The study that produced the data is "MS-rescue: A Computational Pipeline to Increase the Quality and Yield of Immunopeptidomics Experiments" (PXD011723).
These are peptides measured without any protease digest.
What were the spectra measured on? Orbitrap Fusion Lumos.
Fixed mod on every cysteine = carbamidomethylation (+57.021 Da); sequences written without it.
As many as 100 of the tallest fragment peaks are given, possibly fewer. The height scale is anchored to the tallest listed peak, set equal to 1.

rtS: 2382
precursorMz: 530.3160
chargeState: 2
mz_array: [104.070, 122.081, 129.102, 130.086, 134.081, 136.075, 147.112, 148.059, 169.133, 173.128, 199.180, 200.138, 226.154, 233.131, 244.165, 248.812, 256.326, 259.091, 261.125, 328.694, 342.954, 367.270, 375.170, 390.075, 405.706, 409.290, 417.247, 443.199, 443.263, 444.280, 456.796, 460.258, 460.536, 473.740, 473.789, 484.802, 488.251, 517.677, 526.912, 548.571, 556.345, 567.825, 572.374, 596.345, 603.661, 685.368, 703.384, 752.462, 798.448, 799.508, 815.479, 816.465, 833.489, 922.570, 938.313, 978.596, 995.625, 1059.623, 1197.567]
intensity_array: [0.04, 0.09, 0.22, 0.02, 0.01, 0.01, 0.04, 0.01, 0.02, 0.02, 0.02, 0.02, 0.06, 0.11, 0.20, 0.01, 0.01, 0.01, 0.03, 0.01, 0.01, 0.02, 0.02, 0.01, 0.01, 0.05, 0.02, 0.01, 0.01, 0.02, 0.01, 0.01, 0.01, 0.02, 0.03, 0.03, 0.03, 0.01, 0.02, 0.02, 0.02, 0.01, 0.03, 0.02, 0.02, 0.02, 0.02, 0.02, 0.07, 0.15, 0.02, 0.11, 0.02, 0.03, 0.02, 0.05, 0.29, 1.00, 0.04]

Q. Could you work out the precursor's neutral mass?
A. Subtract 1.00728 from the m/z and multiply the result by 2: 1058.617 Da.

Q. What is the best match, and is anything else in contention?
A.
1. M[Oxidation]INIKSIPK, probability 99%

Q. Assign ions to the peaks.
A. 1059.623 (prec+), 129.102 (y1-H2O+), 244.165 (y2+), 799.508 (y7+), 816.465 (b7+), 233.131 (a2+), 798.448 (b7-H2O+), 226.154 (y2-H2O+), 147.112 (y1+), 488.251 (b4+), 261.125 (b2+), 572.374 (y5+), 703.384 (b6+), 375.170 (b3+), 685.368 (b6-H2O+), 752.462 (b7-CH4SO+), 130.086 (y1-NH3+), 444.280 (y4+), 456.796 (y8++), 460.258 (a4+), 443.263 (NIKS internal)

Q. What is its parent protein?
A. NADH dehydrogenase [ubiquinone] 1 alpha subcomplex assembly factor 4 (NDUFAF4, Q9P032), residues 103 to 111.

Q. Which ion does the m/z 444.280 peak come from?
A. The signal at m/z 444.280 corresponds to y4+, namely the last 4 residues (SIPK), charge 1+.

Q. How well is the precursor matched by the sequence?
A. Expected m/z 530.3152; deviation +1.6 ppm.

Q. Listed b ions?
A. b2, b3, b4, b6 and b7.